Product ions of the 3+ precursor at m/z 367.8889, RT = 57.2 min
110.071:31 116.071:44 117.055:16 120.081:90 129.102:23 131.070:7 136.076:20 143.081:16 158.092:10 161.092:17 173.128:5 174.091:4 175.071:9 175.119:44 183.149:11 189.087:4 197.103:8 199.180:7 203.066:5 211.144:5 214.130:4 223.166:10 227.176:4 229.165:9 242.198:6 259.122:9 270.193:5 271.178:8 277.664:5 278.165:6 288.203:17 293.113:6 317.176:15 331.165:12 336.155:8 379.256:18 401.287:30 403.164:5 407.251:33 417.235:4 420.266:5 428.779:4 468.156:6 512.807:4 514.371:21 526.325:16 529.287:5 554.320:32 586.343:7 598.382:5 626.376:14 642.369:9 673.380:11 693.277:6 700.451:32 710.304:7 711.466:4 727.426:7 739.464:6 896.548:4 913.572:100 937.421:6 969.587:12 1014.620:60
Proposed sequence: STGRWLLLR (99%)
Mods: none | Mass error: -0.5 ppm | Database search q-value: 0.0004 | Source protein: N-acetylglucosamine-1-phosphodiester alpha-N-acetylglucosaminidase (NAGPA, Q9UK23) | Position in protein: 4-12 | Observed mass: 1100.645 Da | Residues the ladder does not order: none
Assigned peaks: 175.119 y1, 288.203 y2, 401.287 y3, 514.371 y4, 700.451 y5, 428.779 y6++, 913.572 y7, 1014.620 y8, 189.087 b2, 158.092 y1-NH3, 270.193 y2-H2O, 271.178 y2-NH3, 420.266 y6-NH3++, 896.548 y7-NH3, 161.092 a2

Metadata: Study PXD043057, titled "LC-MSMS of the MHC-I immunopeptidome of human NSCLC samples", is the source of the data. Sample species: Homo sapiens. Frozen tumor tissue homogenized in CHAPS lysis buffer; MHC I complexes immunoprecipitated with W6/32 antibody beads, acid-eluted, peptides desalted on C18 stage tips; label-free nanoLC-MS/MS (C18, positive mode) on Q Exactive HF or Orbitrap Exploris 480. Conditions of this sample: material: lung tumor tissue; clinical group: non-small cell lung carcinoma; extract: MHC class I immunoprecipitation (W6/32), eluted peptides. No protease step here; the peptides were measured undigested.